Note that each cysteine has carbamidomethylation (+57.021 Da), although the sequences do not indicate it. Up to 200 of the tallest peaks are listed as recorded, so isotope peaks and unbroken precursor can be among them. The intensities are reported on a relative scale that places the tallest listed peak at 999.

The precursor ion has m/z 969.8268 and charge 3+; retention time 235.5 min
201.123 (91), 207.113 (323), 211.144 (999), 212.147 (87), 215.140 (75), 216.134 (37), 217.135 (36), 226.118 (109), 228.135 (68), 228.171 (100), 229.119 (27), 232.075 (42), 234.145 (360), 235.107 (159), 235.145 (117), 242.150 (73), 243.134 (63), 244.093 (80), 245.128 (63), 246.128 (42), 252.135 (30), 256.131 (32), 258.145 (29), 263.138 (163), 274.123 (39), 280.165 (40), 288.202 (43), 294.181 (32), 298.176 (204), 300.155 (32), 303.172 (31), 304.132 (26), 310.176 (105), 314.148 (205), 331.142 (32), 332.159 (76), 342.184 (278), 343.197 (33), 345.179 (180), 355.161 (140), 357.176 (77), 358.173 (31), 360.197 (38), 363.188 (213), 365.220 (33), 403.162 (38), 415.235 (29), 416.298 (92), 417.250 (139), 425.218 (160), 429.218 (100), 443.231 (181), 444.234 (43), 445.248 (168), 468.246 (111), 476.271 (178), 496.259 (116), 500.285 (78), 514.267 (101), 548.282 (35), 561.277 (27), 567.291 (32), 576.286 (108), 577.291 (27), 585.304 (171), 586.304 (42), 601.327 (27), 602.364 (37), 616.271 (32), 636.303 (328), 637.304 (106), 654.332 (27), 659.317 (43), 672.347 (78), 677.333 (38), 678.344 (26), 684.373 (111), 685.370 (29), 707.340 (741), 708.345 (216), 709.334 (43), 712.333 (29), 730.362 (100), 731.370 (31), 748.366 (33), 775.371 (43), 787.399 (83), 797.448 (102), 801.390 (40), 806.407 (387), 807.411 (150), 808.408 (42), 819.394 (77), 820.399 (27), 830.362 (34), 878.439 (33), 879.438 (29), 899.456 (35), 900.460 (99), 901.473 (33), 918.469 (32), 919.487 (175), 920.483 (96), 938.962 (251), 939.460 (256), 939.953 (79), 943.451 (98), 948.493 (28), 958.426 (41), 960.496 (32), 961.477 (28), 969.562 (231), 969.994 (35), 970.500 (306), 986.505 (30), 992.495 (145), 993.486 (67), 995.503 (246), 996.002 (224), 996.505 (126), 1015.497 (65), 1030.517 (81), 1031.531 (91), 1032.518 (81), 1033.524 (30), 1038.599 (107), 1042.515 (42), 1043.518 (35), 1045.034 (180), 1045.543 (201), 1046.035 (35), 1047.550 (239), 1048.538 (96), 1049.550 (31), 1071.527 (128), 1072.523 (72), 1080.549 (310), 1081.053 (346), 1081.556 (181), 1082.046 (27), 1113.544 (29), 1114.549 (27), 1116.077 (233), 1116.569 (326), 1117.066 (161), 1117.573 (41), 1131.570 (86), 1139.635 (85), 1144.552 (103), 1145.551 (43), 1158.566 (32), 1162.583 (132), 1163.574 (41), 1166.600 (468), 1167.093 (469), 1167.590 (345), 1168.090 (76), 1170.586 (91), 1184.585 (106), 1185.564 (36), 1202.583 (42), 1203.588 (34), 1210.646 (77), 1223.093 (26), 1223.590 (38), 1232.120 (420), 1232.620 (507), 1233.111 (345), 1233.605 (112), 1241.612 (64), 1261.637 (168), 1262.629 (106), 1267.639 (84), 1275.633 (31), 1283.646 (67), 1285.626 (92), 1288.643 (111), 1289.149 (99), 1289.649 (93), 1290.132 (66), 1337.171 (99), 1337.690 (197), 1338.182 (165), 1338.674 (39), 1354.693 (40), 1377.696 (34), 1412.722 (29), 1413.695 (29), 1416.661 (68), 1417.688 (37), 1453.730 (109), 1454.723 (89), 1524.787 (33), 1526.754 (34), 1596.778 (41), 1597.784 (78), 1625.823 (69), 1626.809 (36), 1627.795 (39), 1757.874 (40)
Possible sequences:
#1 FSPLMTAAVLGTRGEDVDQLVACIESK - very high, 99%
Elemental formula: C125H207N33O42S2
Precursor error: +2.3 ppm
Share of listed intensity explained: 70%
Backbone bonds with an ion: 19 of 26
Neutral mass: 2906.459 Da
Residues the ladder does not order: F1-S2, G11-D16, S26-K27
Assigned peaks:
  234.145 y2
  363.188 y3
  476.271 y4
  636.303 y5
  707.340 y6
  806.407 y7
  919.487 y8
  1047.550 y9
  1162.583 y10
  1261.637 y11
  938.962 y17^2+
  995.503 y18^2+
  1045.034 y19^2+
  1080.549 y20^2+
  1116.077 y21^2+
  1166.600 y22^2+
  1232.120 y23^2+
  1288.643 y24^2+
  1337.171 y25^2+
  235.107 b2
  332.159 b3
  445.248 b4
  576.286 b5
  677.333 b6
  748.366 b7
  819.394 b8
  918.469 b9
  1337.690 b25^2+
  216.134 y2-H2O
  345.179 y3-H2O
  1030.517 y9-NH3
  1144.552 y10-H2O
  986.505 y18-H2O^2+
  1071.527 y20-H2O^2+
  1223.093 y23-H2O^2+
  314.148 b3-H2O
  659.317 b6-H2O
  730.362 b7-H2O
  801.390 b8-H2O
  900.460 b9-H2O
  1042.515 b20-H2O^2+
  207.113 a2
  417.250 a4
  211.144 int PL
  215.140 int IE-CO
  232.075 int AC
  242.150 int QL
  243.134 int IE
  244.093 int DQ
  246.128 int CI-CO
  274.123 int CI
  280.165 int SPL-H2O
  298.176 int SPL
  304.132 int MTA
  331.142 int VAC
  342.184 int PLM
  343.197 int TAAV
  357.176 int DQL
  403.162 int CIE
  429.218 int SPLM
  443.231 int PLMT
  514.267 int PLMTA
  585.304 int PLMTAA
  212.147 int PL M+1
  444.234 int PLMT M+1
  577.291 b5 M+1
  586.304 int PLMTAA M+1
  637.304 y5 M+1
  708.345 y6 M+1
  731.370 b7-H2O M+1
  807.411 y7 M+1
  808.408 y7 M+2
  820.399 b8 M+1
  920.483 y8 M+1
  939.460 y17^2+ M+1
  939.953 y17^2+ M+2
  996.002 y18^2+ M+1
  996.505 y18^2+ M+2
  1045.543 y19^2+ M+1
  1081.053 y20^2+ M+1
  1081.556 y20^2+ M+2
  1116.569 y21^2+ M+1
  1117.066 y21^2+ M+2
  1117.573 y21^2+ M+3
  1145.551 y10-H2O M+1
  1167.093 y22^2+ M+1
  1167.590 y22^2+ M+2
  1168.090 y22^2+ M+3
  1223.590 y23-H2O^2+ M+1
  1232.620 y23^2+ M+1
  1233.111 y23^2+ M+2
  1233.605 y23^2+ M+3
  1289.149 y24^2+ M+1
  1289.649 y24^2+ M+2
  1338.182 b25^2+ M+1
  1338.674 b25^2+ M+2

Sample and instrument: The specimen is from Homo sapiens. Sample conditions: material: cell line; strain: OVKATE. Protein cleavage by trypsin. Fragmentation mode: HCD.